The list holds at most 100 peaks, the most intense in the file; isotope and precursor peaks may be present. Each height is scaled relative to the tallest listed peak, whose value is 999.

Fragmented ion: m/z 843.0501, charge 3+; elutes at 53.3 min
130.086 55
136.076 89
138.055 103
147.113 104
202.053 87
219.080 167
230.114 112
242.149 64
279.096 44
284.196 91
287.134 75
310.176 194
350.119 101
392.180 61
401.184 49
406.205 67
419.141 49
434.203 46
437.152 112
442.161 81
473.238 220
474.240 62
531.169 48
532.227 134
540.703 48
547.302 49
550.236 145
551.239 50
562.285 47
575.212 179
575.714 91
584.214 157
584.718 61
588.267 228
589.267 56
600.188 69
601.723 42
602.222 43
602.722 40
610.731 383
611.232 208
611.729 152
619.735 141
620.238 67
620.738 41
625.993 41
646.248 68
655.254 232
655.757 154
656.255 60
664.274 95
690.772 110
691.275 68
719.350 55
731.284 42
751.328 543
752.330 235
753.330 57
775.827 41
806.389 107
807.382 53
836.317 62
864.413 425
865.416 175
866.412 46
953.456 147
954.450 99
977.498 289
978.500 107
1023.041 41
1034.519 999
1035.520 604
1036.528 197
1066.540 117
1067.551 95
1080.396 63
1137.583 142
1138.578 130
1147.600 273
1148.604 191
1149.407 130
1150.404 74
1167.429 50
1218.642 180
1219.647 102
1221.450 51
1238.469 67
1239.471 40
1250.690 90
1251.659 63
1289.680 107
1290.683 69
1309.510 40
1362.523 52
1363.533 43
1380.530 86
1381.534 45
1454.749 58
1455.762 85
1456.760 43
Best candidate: AM[Oxidation]MSINGDEDSAAALGLLYDYYK
ID confidence: near certain
Other candidates: -
Modifications: oxidation on M2
Elemental formula: C110H167N25O39S2
Calculated mass: 2526.1294 Da
Error: -0.4 ppm
Share of listed intensity explained: 63%
Bond coverage: 18 of 22
Fragment matches: 147.113 y(1), 310.176 y(2), 473.238 y(3), 588.267 y(4), 751.328 y(5), 864.413 y(6), 977.498 y(7), 1034.519 y(8), 1147.600 y(9), 1218.642 y(10), 1289.680 y(11), 219.080 b(2), 350.119 b(3), 437.152 b(4), 550.236 b(5), 664.274 b(6), 1080.396 b(10), 1167.429 b(11), 1238.469 b(12), 1309.510 b(13), 1380.530 b(14), 130.086 y(1)-NH3, 419.141 b(4)-H2O, 532.227 b(5)-H2O, 1149.407 b(11)-H2O, 1221.450 b(12)-NH3, 1362.523 b(14)-H2O, 230.114 internal-SAA, 242.149 internal-ALG, 279.096 internal-YD, 284.196 internal-LGL, 392.180 internal-LYD, 442.161 internal-YDY, 136.076 immonium Y, 474.240 y(3) M+1, 551.239 b(5) M+1, 589.267 y(4) M+1, 752.330 y(5) M+1, 753.330 y(5) M+2, 865.416 y(6) M+1, 866.412 y(6) M+2, 978.500 y(7) M+1, 1035.520 y(8) M+1, 1036.528 y(8) M+2, 1148.604 y(9) M+1, 1150.404 b(11)-H2O M+1, 1219.647 y(10) M+1, 1239.471 b(12) M+1, 1290.683 y(11) M+1, 1363.533 b(14)-H2O M+1, 1381.534 b(14) M+1

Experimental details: In terms of species, the sample is from Homo sapiens. The protein sample was treated with trypsin for digestion. The fragments were produced by HCD.